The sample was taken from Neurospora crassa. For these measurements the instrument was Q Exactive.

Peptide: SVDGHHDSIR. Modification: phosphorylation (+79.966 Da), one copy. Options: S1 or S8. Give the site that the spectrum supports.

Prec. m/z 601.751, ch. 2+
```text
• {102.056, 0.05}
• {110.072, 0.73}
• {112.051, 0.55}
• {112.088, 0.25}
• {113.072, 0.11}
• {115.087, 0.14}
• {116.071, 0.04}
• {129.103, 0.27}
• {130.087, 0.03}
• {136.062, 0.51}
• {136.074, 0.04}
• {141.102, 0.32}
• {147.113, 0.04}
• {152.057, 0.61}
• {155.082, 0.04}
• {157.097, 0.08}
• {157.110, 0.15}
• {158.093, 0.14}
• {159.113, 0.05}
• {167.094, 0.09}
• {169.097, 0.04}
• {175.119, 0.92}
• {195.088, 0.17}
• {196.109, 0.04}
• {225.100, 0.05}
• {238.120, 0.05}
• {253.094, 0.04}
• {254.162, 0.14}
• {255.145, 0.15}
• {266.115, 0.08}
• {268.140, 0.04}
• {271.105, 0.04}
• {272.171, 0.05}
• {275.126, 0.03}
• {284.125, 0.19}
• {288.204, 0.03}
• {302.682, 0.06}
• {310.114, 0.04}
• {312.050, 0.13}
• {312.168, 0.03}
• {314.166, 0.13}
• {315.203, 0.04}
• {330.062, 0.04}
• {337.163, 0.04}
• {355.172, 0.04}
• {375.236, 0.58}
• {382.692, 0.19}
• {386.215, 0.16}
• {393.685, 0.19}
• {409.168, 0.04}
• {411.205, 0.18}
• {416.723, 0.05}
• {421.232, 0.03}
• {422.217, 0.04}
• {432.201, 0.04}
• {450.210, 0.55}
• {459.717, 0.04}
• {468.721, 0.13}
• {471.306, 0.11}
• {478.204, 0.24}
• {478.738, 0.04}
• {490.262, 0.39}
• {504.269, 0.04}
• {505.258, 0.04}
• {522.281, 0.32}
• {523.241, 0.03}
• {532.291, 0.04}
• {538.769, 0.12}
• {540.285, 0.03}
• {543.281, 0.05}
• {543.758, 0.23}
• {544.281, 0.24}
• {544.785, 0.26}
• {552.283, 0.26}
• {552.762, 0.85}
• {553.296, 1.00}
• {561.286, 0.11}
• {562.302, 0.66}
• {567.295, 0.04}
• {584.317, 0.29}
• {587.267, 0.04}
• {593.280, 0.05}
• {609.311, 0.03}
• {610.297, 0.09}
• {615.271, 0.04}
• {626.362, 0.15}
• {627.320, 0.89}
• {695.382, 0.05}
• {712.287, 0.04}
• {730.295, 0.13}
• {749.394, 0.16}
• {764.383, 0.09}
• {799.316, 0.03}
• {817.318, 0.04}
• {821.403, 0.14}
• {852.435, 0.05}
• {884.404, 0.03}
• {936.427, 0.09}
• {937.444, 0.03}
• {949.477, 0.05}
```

When tested against y3 at 375.236, y4 at 490.262 and y5 at 627.320, the placement at S1 holds and the placement at S8 does not. The modification lies on S1, hence S[Phospho]VDGHHDSIR.

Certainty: near certain
Identified fragments:
175.119 → y1
627.320 → y5
552.762 → parent-98(2+)
110.072 → immonium H
375.236 → y3
490.262 → y4
112.088 → immonium R-17
478.204 → b5-98
284.125 → b3-98
382.692 → y6(2+)
411.205 → y7(2+)
157.110 → y1-18
821.403 → y7
158.093 → y1-17
730.295 → b7-98
468.721 → y8(2+)
314.166 → y5(2+)
764.383 → y6
610.297 → y5-17
936.427 → y8
169.097 → b2-98
459.717 → y8-18(2+)
817.318 → b8-98
409.168 → b8-98(2+)
615.271 → b6-98
310.114 → DGH internal
937.444 → y8 iso1
609.311 → y5-18
288.204 → y2